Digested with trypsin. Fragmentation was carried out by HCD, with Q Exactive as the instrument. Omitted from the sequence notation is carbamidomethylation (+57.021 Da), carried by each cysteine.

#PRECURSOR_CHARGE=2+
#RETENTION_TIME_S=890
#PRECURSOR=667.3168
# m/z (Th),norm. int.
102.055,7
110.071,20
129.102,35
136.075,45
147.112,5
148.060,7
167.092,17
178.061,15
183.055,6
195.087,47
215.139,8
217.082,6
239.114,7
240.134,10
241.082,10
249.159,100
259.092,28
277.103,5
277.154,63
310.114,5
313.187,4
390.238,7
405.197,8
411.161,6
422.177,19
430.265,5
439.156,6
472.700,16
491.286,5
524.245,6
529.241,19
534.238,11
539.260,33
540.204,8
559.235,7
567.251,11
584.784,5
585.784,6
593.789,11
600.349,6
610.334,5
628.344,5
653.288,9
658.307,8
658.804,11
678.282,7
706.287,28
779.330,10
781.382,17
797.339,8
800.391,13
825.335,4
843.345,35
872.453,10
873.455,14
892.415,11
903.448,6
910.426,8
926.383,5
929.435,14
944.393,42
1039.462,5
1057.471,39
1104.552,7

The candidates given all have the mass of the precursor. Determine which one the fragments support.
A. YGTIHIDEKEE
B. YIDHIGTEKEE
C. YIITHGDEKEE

Option C, YIITHGDEKEE. b and y ions with a match: 8 for A, 11 for B and 19 for C.

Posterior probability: 99%
Peak labels: 102.055 imm E; 110.071 imm H; 136.075 imm Y; 148.060 y1; 167.092 internal-HG-CO; 195.087 internal-HG; 215.139 internal-IT; 239.114 internal-TH; 249.159 a2; 259.092 y2-H2O; 277.103 y2; 277.154 b2; 310.114 internal-HGD; 390.238 b3; 405.197 y3; 411.161 internal-THGD; 422.177 y7++; 439.156 internal-HGDE; 472.700 y8++; 491.286 b4; 529.241 y9++; 534.238 y4; 584.784 b10-H2O++; 585.784 y10++; 593.789 b10++; 600.349 a5; 610.334 b5-H2O; 628.344 b5; 658.307 prec-H2O++; 658.804 prec-NH3++; 706.287 y6; 800.391 b7; 825.335 y7-H2O; 843.345 y7; 926.383 y8-H2O; 929.435 b8; 944.393 y8; 1039.462 y9-H2O; 1057.471 y9